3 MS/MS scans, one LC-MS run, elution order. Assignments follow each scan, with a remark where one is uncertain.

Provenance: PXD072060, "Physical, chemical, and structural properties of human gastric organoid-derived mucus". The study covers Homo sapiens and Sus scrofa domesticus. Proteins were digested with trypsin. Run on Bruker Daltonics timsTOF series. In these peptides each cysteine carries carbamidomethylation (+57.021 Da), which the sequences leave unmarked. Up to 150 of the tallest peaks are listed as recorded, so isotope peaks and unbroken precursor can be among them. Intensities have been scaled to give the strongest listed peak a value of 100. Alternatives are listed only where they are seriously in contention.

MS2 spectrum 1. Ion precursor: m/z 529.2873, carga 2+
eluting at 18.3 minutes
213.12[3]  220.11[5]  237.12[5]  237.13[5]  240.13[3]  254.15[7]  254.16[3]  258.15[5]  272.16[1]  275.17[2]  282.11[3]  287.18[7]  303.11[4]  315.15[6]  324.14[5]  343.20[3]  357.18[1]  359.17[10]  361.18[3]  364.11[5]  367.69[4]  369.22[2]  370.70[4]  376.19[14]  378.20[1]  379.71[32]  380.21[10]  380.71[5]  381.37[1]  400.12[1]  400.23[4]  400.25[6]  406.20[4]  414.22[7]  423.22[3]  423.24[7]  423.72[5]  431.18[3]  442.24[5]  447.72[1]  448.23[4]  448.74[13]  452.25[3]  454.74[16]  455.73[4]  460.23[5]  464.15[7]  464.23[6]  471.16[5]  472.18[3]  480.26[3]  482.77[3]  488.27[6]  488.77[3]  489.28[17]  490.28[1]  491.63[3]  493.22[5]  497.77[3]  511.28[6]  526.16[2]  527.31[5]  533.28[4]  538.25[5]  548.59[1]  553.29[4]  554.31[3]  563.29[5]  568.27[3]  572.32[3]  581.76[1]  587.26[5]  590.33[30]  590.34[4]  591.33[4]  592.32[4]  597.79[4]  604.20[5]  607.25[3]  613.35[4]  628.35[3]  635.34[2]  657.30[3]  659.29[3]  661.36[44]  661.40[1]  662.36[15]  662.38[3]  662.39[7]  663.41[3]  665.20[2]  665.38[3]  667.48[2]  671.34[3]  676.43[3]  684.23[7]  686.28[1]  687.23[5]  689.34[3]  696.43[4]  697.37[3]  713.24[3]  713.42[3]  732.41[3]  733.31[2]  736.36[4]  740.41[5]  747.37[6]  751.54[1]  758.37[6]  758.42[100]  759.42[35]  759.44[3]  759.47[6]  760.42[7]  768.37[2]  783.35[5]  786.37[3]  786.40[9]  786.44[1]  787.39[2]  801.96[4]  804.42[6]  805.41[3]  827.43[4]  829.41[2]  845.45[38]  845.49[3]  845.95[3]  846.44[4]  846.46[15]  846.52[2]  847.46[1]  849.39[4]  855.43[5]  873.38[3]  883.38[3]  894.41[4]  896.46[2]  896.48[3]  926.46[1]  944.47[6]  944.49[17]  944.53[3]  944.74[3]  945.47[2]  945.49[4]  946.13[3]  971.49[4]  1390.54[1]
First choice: unidentified

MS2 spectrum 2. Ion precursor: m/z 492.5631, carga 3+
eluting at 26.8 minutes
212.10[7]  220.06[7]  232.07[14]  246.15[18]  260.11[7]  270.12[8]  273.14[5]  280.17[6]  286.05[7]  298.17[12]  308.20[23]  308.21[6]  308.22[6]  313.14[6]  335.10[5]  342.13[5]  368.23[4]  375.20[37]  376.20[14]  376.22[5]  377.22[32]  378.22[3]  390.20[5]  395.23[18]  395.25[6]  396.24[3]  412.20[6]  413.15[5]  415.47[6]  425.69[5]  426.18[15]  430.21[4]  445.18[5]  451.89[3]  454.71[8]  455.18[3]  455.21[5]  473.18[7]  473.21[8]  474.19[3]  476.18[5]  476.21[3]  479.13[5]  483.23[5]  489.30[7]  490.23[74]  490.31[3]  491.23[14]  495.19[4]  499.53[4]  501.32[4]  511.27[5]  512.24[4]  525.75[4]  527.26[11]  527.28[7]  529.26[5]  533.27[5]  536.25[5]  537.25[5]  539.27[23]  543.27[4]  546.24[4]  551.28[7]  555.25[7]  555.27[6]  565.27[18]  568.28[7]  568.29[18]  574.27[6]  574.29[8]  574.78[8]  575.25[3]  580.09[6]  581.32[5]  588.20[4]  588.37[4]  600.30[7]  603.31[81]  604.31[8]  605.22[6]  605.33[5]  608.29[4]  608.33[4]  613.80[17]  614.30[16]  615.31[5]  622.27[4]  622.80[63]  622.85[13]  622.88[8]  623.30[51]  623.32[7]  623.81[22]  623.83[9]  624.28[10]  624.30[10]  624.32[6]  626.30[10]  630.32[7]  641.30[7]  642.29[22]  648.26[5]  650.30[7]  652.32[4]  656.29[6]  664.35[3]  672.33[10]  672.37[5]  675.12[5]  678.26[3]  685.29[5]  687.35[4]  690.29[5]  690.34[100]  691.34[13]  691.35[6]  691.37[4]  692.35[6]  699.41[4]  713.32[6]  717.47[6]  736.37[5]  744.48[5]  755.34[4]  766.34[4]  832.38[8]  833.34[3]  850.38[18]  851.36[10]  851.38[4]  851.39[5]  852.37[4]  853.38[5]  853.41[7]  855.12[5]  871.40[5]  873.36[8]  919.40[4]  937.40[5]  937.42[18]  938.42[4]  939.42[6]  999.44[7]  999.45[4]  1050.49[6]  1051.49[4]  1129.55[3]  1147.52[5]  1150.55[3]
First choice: ACPPLSCSLDEAR
Posterior probability: 99%
Modifications: only the fixed ones; Elemental formula: C59H98N18O22S2; Order not fixed by the main ion series: A1-C2, A12-R13
Fragment assignments: 246.15 (y2), 375.20 (y3), 490.23 (y4), 603.31 (y5), 690.34 (y6), 850.38 (y7), 425.69 (y7++), 937.40 (y8), 1050.49 (y9), 525.75 (y9++), 1147.52 (y10), 574.27 (y10++), 622.80 (y11++), 232.07 (b2), 426.18 (b4), 539.27 (b5), 626.30 (b6), 873.36 (b8), 672.33 (y6-H2O), 833.34 (y7-NH3), 919.40 (y8-H2O), 1129.55 (y10-H2O), 565.27 (y10-H2O++), 613.80 (y11-H2O++), 608.29 (b6-H2O), 511.27 (a5), 280.17 (internal PLS-H2O), 298.17 (internal PLS), 308.20 (internal PPL), 335.10 (internal SCS), 395.23 (internal PPLS), 476.18 (internal CSLD), 642.29 (internal PPLSCS), 491.23 (y4 13C), 574.78 (y10++ 13C), 614.30 (y11-H2O++ 13C), 623.30 (y11++ 13C), 623.81 (y11++ 13C2), 691.35 (y6 13C), 851.38 (y7 13C), 1051.49 (y9 13C)

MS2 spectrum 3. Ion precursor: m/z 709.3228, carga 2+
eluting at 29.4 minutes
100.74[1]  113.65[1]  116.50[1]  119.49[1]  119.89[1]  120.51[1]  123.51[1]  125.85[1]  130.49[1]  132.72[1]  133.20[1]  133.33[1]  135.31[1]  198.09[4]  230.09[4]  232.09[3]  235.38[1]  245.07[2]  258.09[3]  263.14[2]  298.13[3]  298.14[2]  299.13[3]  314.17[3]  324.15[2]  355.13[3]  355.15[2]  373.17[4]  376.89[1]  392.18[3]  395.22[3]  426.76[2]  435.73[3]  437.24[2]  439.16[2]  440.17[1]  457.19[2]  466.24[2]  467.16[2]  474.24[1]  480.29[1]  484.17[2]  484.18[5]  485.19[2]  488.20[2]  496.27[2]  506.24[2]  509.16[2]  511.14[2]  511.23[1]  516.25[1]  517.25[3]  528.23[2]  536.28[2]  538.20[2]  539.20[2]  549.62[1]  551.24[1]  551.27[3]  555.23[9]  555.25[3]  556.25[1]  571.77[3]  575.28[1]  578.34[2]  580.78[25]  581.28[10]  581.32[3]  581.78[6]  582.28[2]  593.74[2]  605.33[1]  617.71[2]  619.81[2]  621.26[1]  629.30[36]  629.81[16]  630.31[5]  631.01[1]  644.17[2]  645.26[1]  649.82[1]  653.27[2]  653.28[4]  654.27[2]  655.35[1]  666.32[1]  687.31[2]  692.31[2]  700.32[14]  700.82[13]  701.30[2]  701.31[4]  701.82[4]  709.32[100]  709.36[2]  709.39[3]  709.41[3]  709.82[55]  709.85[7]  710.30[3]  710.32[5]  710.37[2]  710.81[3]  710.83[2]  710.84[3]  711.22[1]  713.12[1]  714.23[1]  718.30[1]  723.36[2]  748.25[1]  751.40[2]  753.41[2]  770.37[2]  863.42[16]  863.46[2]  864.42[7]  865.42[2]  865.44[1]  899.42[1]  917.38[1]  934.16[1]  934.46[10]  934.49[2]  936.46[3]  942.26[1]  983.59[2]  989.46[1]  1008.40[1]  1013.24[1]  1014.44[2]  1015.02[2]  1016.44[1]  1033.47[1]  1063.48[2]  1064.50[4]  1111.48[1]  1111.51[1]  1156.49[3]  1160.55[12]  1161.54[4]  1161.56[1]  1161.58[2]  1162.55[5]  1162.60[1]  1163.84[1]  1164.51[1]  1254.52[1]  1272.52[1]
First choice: no reliable match